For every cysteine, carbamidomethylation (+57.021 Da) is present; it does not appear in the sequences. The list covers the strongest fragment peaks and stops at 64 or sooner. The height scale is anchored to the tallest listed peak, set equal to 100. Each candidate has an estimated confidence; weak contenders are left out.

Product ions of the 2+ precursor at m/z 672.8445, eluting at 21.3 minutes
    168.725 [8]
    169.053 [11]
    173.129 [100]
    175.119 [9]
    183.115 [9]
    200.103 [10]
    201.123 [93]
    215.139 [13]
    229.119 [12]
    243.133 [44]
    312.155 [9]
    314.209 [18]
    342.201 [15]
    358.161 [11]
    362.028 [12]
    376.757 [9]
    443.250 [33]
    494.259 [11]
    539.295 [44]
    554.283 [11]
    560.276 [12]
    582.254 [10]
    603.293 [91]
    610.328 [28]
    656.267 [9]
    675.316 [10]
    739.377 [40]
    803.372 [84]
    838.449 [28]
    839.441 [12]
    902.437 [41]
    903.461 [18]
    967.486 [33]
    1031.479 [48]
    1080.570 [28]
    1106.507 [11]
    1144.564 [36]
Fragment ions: 175.119 [y_1 +R]; 603.293 [y_5]; 803.372 [y_7 +EA]; 902.437 [y_8 +V]; 1031.479 [y_9 +E]; 1144.564 [y_10 +I]; 201.123 [b_2 +TV]; 314.209 [b_3 +I]; 443.250 [b_4 +E]; 839.441 [b_8]; 539.295 [y_5-CH4SO]; 610.328 [y_6-CH4SO]; 739.377 [y_7-CH4SO]; 967.486 [y_9-CH4SO]; 1080.570 [y_10-CH4SO]; 183.115 [b_2-H2O]; 173.129 [a_2]; 215.139 [int IE-CO]; 229.119 [int EV]; 243.133 [int IE]; 342.201 [int VIE]; 358.161 [int EVE]
Top hit: TVIEVEAPSPM(ox)R - near certain, 99%
Calculated monoisotopic mass: 1343.6755 Da
Error: -0.8 ppm
Share of listed intensity explained: 83%
Measured neutral mass: 1343.674 Da

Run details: The sample was sourced from Nicotiana benthamiana. Experimental condition: material: leaf; treatment: biotin labelling; extract: streptavidin enrichment of biotinylated proteins. Peptides were generated by digestion with trypsin. Spectra from Q Exactive, fragmentation method HCD.